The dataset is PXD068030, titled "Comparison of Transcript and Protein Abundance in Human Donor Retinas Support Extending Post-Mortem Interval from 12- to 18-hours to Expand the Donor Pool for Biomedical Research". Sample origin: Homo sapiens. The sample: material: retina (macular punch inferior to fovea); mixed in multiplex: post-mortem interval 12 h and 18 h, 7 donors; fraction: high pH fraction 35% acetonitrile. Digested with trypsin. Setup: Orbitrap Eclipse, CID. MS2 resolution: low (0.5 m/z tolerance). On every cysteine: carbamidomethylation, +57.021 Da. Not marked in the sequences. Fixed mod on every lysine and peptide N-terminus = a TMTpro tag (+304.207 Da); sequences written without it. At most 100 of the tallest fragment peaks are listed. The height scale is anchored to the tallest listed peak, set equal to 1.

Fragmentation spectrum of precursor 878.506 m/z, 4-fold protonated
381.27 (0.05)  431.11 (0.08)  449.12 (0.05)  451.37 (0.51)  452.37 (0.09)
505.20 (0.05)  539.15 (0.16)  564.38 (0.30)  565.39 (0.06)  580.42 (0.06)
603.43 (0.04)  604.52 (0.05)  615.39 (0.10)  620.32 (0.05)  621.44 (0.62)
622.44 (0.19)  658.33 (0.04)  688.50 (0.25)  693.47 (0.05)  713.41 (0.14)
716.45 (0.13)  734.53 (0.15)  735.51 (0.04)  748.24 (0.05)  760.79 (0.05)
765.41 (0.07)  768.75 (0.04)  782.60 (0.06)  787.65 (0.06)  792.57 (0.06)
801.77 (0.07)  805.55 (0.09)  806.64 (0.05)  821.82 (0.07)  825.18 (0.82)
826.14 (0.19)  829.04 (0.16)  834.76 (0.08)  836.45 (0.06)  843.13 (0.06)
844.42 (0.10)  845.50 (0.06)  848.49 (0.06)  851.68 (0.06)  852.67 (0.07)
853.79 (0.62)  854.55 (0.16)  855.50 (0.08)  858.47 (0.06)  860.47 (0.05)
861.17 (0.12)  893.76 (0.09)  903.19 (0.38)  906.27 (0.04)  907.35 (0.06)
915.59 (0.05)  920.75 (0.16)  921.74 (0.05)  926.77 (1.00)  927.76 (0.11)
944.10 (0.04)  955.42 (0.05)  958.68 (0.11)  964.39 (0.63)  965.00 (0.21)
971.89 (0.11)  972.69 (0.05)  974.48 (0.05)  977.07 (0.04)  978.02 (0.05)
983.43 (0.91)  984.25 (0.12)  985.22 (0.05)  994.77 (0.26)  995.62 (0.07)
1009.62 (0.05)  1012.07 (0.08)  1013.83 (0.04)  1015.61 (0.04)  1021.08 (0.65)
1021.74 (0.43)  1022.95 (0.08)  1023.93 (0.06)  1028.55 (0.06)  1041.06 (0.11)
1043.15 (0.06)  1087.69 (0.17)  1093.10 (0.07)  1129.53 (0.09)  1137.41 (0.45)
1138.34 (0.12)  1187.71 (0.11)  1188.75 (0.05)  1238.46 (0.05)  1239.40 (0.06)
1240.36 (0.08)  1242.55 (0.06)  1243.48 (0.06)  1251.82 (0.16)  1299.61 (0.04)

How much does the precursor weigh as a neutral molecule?
3509.995 Da [(m/z − 1.00728) × 4].

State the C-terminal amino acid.
K, lysine.

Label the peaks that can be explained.
y(1) +K 451.37
y(2) +I 564.38
y(3) +G 621.44
y(4) +L 734.53
y(5) +A 805.55
y(7) +GF 1009.62
b(12)++ 825.18
b(13)++ +G 853.79
b(16)++ +PNA 994.77
b(18)++ +GE 1087.69
b(19)++ +V 1137.41
y(3)-H2O 603.43
y(4)-H2O 716.45
b(9) or b(21)++ 1251.82
y(1) isotope 452.37
y(2) isotope 565.39
y(3) isotope 622.44
y(4) isotope 735.51
y(5) isotope 806.64

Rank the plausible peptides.
EPPQLVLGLHFLGPNAGEVTQGFALGIK
Reliability: almost certain
Next best: none close

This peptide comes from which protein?
Thioredoxin reductase 2, mitochondrial (TXNRD2, Q9NNW7), residues 455 to 482.

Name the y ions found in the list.
y1, y2, y3, y4, y5 and y7.